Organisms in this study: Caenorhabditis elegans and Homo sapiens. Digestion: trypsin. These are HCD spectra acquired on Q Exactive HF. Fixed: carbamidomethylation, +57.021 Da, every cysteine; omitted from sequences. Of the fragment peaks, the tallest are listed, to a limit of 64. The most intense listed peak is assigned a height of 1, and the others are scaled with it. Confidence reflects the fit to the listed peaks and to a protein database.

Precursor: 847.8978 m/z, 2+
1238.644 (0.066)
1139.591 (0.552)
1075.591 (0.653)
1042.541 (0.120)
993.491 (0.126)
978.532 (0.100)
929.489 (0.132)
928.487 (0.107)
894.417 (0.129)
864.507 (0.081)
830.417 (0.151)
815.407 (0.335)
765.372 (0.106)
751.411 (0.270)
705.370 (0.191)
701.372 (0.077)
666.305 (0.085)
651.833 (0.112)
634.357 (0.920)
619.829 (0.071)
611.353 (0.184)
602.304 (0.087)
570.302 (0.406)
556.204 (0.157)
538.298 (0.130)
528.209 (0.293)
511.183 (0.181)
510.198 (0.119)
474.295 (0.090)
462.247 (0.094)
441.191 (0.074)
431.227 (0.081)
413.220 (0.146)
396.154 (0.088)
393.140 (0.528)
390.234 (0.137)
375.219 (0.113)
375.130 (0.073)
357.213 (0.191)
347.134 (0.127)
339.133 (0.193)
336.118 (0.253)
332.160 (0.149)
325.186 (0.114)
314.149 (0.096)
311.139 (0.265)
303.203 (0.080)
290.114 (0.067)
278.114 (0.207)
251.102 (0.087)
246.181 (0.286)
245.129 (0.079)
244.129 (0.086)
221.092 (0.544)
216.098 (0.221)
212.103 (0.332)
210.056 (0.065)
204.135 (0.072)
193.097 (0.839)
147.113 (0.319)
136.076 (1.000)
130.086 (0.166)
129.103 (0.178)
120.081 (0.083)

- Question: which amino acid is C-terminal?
  The residue is lysine (K).

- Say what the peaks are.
  147.113 = y1+, 246.181 = y2+, 375.219 = y3+, 474.295 = y4+, 611.353 = y5+, 815.407 = y7+, 928.487 = y8+, 1042.541 = y9+, 1139.591 = y10+, 570.302 = y10++, 651.833 = y11++, 221.092 = b2+, 278.114 = b3+, 393.140 = b4+, 556.204 = b5+, 129.103 = y1-H2O+, 130.086 = y1-NH3+, 357.213 = y3-H2O+, 751.411 = y7-CH4SO+, 978.532 = y9-CH4SO+, 1075.591 = y10-CH4SO+, 538.298 = y10-CH4SO++, 619.829 = y11-CH4SO++, 375.130 = b4-H2O+, 193.097 = a2+, 528.209 = a5+, 212.103 = internal PN, 325.186 = internal PNI, 336.118 = internal YGD, 441.191 = internal GM(ox)HV, 666.305 = internal PNIGM(ox)H, 136.076 = immonium Y

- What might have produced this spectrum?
  GYGDYPNIGM(ox)HVEVK
Confidence in the match: near certain, 99%

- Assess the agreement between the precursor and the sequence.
  The m/z should be 847.8958 in theory, so the error is +2.4 ppm.